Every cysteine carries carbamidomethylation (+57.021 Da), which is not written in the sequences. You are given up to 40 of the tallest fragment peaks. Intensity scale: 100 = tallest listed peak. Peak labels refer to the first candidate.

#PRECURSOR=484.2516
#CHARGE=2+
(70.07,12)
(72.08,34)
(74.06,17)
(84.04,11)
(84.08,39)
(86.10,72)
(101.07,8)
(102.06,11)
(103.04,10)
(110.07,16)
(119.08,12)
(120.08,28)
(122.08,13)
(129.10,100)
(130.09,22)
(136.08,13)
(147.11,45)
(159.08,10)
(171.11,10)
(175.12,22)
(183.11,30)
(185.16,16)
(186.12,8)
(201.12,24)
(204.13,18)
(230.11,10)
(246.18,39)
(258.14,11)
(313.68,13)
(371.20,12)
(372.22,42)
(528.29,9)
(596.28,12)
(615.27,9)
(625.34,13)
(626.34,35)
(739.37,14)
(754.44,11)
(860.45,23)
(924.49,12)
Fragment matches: 147.11 y(1) +K | 204.13 y(2) +G | 372.22 y(4) +PA | 596.28 b(5) | 129.10 y(1)-H2O | 130.09 y(1)-NH3 | 186.12 y(2)-H2O | 258.14 y(3)-NH3 | 70.07 Imm-P | 74.06 Imm-T | 84.08 Imm-K-NH3 | 86.10 Imm-L/I | 110.07 Imm-H
Assignment: [+43.0058]-TNSHLPAGK, less likely, 35%
Observed mass: 966.489 Da

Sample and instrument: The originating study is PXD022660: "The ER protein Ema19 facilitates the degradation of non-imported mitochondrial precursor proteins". Species in the dataset: Chlamydomonas reinhardtii and Saccharomyces cerevisiae. The sample: material: cell lysate; medium: full medium with 2% glucose; extract: GFP-Trap co-immunoprecipitation, on-bead tryptic digest. The protein sample was treated with trypsin for digestion. Data acquired on Q Exactive HF. Where isotope peaks gave a fragment's charge, it was converted to its singly charged m/z.